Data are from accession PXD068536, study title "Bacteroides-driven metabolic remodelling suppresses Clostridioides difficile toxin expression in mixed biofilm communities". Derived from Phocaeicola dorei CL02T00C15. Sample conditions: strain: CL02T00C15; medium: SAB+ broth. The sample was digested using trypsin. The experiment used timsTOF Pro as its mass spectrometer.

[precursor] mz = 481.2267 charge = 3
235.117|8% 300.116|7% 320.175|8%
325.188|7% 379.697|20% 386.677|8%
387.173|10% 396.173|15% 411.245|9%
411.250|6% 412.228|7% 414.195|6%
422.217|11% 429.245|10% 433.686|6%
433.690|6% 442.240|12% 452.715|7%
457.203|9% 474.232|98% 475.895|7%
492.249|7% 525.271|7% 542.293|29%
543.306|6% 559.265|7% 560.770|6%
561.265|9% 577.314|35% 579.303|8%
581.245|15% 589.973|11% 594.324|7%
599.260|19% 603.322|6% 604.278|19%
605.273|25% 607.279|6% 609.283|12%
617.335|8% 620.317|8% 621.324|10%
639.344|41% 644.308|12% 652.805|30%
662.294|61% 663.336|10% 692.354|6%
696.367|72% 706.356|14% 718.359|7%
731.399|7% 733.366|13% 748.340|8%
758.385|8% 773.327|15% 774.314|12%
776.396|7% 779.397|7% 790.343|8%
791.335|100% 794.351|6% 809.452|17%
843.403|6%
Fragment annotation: 577.314: y5, 706.356: y6 +E, 843.403: y7 +H, 422.217: y7 2+, 560.770: y9 2+ +YN, 604.278: y10 2+ +S, 652.805: y11 2+ +P, 235.117: b2 +HP, 599.260: b5 +SYN, 581.245: b5-H2O
Possible identities:
1) HPSYNHETMGLR: 99%
Formula: C61H92N20O19S
Calculated mass: 1440.6568 Da
Mass error: +1.0 ppm
Matched intensity: 16%
Bonds covered: 6 of 11
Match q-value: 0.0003
Protein: Glycoside hydrolase (CE91St7_44750, A0A076JCE9)
Residues: 249-260
Measured neutral mass: 1440.658 Da